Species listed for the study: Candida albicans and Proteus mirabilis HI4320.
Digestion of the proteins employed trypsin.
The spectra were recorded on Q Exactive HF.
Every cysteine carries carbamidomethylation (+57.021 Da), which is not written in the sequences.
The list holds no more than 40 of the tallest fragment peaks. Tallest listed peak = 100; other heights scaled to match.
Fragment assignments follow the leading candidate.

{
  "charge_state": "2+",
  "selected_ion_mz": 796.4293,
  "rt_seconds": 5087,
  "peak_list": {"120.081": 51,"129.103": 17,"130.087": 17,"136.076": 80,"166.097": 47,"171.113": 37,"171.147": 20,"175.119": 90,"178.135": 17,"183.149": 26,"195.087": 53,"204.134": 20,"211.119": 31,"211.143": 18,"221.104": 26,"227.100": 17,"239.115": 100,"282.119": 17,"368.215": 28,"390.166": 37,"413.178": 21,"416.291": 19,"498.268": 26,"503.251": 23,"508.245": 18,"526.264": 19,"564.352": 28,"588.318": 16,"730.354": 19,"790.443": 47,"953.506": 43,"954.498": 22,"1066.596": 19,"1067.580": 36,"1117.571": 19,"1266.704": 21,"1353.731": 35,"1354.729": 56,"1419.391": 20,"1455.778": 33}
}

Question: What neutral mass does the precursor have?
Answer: 1590.844 Da. Working: subtract the proton mass 1.00728 from the m/z, then multiply by 2.

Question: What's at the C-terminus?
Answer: It is arginine (R).

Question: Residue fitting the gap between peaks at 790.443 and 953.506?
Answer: Taking the difference yields 163.063, in agreement with tyrosine (Y), residue mass 163.063.

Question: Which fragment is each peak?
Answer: 175.119 is y1; 564.352 is y4; 790.443 is y6; 953.506 is y7; 1066.596 is y8; 1266.704 is y10; 1353.731 is y11; 239.115 is b2; 413.178 is b4; 526.264 is b5; 221.104 is b2-H2O; 508.245 is b5-H2O; 211.119 is a2; 498.268 is a5; 390.166 is internal YPE; 503.251 is internal IYPE; 136.076 is immonium Y; 1354.729 is y11 isotope

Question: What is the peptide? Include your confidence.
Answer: HTSSIIYPEYIIR
How sure: 0.99
Next best: none in contention

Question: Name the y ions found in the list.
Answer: y1, y4, y6, y7, y8, y10 and y11.

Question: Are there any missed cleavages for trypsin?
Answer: None.

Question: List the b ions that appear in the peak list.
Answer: b2, b4 and b5.

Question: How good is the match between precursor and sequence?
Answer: The theoretical value, m/z 796.4276, yields a relative error of +2.2 ppm.